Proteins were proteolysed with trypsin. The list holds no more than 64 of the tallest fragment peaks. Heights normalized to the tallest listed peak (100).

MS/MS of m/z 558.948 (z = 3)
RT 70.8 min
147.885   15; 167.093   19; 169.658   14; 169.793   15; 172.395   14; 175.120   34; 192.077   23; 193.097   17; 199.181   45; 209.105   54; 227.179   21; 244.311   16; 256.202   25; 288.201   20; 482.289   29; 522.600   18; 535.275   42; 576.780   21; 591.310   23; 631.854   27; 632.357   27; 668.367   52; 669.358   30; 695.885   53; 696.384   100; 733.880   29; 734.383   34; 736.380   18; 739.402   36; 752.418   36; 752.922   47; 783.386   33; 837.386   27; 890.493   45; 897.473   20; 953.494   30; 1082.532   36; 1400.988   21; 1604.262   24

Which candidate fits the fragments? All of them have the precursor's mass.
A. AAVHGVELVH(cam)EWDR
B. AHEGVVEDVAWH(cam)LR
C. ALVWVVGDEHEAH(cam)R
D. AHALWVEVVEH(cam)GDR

Best fit: B
Ion types: b and y; matched: 1 for A, 12 for B, 1 for C and 3 for D.

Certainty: 90%
Ions assigned: 175.12 y1; 209.11 b2; 288.20 y2; 482.29 y3; 535.28 y13^3+; 591.31 y9^2+; 668.37 y4; 669.36 y11^2+; 733.88 y12^2+; 734.38 y12^2+ 13C; 739.40 y5; 837.39 b8; 953.49 y7; 1082.53 y8